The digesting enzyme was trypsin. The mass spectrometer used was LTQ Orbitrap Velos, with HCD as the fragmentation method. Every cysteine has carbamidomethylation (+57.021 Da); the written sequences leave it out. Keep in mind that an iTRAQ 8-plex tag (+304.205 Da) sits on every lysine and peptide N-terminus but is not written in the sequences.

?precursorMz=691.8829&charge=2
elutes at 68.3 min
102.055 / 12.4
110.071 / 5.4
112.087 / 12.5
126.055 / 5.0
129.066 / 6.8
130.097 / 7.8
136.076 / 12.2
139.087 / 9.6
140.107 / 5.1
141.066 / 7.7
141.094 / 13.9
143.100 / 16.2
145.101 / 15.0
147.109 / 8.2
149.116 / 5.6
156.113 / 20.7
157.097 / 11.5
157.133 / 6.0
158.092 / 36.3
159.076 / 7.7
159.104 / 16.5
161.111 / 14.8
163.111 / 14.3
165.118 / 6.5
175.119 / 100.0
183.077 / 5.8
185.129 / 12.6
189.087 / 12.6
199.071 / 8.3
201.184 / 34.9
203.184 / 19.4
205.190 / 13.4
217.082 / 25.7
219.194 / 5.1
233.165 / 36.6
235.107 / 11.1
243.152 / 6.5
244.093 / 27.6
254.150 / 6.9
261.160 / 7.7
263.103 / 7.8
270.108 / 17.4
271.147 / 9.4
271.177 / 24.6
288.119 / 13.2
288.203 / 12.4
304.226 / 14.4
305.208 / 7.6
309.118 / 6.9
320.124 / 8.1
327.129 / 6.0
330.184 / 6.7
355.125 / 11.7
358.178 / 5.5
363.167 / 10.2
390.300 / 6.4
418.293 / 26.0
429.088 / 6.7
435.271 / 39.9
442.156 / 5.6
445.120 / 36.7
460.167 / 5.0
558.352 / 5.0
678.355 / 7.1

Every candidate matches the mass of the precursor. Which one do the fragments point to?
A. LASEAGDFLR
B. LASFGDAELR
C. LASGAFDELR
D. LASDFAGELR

Best fit: A

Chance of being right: 0.99
Assigned peaks: [(102.06, "imm(E)"), (112.09, "imm(R-NH3)"), (158.09, "y1-NH3+"), (175.12, "y1+"), (244.09, "int. AGD"), (270.11, "int. ASE-H2O"), (271.18, "y2-NH3+"), (288.12, "int. ASE"), (288.20, "y2+"), (305.21, "whole tag"), (320.12, "int. GDF"), (390.30, "a1+"), (418.29, "b1+"), (435.27, "y3+"), (558.35, "b3-H2O+"), (678.36, "y6+")]